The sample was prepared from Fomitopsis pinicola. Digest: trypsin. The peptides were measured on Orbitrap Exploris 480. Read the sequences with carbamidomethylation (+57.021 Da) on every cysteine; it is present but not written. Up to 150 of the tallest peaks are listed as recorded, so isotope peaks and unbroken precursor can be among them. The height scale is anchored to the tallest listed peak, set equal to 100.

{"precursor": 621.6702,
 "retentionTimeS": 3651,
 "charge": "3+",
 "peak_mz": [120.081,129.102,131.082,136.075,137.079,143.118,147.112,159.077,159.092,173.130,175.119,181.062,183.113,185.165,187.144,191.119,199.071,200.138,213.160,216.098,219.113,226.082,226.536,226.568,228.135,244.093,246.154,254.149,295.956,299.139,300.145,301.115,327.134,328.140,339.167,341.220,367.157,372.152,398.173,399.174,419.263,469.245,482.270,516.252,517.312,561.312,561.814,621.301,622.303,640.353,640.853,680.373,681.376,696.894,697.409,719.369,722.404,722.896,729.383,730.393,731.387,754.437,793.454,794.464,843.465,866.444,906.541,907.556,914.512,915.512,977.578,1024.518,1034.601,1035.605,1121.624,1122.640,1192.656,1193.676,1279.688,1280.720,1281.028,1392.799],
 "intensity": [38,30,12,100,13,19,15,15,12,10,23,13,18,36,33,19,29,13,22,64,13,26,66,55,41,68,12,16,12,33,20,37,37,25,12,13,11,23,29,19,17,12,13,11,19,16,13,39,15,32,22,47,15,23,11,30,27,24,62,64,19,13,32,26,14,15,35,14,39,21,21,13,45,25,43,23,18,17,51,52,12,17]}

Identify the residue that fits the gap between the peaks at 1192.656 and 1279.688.
The peaks are 87.032 apart, matching serine (S) with residue mass 87.032.

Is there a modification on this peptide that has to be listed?
No, nothing to report.

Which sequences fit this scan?
NEGAVISASGALINFSGKK - confident, 99%

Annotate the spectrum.
244.093 -> b2; 216.098 -> a2; 1279.688 -> y13; 680.373 -> y6; 1034.601 -> y10; 1121.624 -> y11; 228.135 -> int. GAV; 120.081 -> imm(F); 301.115 -> b3; 906.541 -> y8; 640.353 -> y13^2+; 793.454 -> y7; 129.102 -> y1-18; 226.082 -> b2-18; 794.464 -> y7 13C; 1035.605 -> y10 13C; 696.894 -> y14^2+; 372.152 -> b4; 640.853 -> y13^2+ 13C; 977.578 -> y9; 1192.656 -> y12; 1392.799 -> y14; 419.263 -> y4; 561.312 -> y11^2+; 681.376 -> y6 13C; 147.112 -> y1; 561.814 -> y11^2+ 13C; 341.220 -> int. LIN

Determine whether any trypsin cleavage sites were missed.
The number of missed sites is 1: after K18.

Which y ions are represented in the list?
y1, y4, y6, y7, y8, y9, y10, y11, y12, y13 and y14.